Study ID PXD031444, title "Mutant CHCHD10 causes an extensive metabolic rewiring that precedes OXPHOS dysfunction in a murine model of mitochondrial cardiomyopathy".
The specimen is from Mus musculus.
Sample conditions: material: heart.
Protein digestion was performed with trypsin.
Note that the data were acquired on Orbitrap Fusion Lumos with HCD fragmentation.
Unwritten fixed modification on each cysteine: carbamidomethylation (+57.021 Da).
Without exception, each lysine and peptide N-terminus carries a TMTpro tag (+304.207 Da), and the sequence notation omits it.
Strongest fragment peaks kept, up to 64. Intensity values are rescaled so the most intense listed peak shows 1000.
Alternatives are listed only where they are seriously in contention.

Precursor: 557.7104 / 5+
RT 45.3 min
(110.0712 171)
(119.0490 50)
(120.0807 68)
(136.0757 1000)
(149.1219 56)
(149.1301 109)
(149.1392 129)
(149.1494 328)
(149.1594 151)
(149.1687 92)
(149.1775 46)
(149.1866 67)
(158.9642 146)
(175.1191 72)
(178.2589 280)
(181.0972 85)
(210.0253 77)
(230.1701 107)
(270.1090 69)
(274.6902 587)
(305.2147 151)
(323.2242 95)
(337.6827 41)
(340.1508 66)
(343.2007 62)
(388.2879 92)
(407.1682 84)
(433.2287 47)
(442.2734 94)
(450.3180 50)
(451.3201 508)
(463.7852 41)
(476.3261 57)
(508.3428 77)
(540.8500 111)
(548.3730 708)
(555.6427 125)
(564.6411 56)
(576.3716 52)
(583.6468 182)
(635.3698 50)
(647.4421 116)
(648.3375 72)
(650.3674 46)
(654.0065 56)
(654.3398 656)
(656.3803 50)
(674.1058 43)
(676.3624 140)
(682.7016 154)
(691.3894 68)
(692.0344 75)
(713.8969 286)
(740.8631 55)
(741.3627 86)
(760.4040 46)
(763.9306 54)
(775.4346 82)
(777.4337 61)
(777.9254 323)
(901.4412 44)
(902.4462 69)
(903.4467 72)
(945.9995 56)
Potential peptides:
1. TLKEACDQHGPDIYPK	0.99
PTMs: only the fixed ones
Calculated mass: 2783.5098 Da
Precursor mass error: +2.1 ppm
Share of listed intensity explained: 56%
Cleavages seen: 12 of 15
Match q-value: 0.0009
Species: Mus musculus
Neutral mass: 2783.516 Da
Ions assigned: Imm-H (110.0712) | Imm-Y (136.0757) | int(GPD) (270.1090) | y2++ (274.6902) | tag ion (305.2147) | int(HGPD) (407.1682) | y1+ (451.3201) | b3++ (476.3261) | b4++ (540.8500) | y2+ (548.3730) | b9+++ (564.6411) | b5++ (576.3716) | b10+++ (583.6468) | b12+++ (654.3398) | b6++ (656.3803) | b13+++ (692.0344) | b7++ (713.8969) | b8++ (777.9254)